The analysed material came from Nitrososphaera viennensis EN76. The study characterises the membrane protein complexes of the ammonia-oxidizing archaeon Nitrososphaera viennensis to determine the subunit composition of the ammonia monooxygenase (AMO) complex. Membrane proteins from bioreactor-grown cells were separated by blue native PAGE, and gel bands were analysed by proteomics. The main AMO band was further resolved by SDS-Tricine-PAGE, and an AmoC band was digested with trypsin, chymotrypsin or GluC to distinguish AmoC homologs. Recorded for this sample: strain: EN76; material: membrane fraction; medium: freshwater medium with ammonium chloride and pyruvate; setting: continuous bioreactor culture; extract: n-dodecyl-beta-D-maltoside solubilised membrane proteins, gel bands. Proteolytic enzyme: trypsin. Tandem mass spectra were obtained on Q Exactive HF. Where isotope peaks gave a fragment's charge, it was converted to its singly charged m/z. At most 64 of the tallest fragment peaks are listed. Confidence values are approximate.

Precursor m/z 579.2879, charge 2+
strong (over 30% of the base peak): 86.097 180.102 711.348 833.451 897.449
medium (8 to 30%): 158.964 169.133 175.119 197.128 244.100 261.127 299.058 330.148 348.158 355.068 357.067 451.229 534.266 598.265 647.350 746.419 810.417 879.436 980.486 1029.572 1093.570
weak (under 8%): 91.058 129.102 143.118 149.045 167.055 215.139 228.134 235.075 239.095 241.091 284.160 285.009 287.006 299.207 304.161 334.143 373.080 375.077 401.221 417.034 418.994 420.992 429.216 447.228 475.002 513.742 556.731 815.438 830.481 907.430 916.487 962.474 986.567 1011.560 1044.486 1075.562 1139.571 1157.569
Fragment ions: y1 +R = 175.119; y2 +E = 304.161; y3 +F = 451.229; y4 +M(ox) = 598.265; y5 +I = 711.348; y6 +V = 810.417; y7 +S = 897.449; y8 +M(ox) = 1044.486; b2 +LM(ox) = 261.127; b3 +S = 348.158; b4 +V = 447.228; y4-CH4SO = 534.266; y5-CH4SO = 647.350; y6-CH4SO = 746.419; y7-CH4SO = 833.451; y7-H2O = 879.436; y8-CH4SO = 980.486; y8-H2O++ = 513.742; b2-CH4SO = 197.128; b3-CH4SO = 284.160; b3-H2O = 330.148; b4-H2O = 429.216; prec = 1157.569; M(ox)SV internal = 334.143; L/I immonium = 86.097
Call: LM(ox)SVIM(ox)FER, high, 99%
PTMs: oxidation on M2 and oxidation on M6
Chemical formula: C50H84N12O15S2
Monoisotopic mass: 1156.5621 Da
Bond coverage: 8 of 8
From protein: Proteasome subunit beta (psmB1, A0A060HGL0)
Taxon: Nitrososphaera viennensis
Precursor neutral mass: 1156.561 Da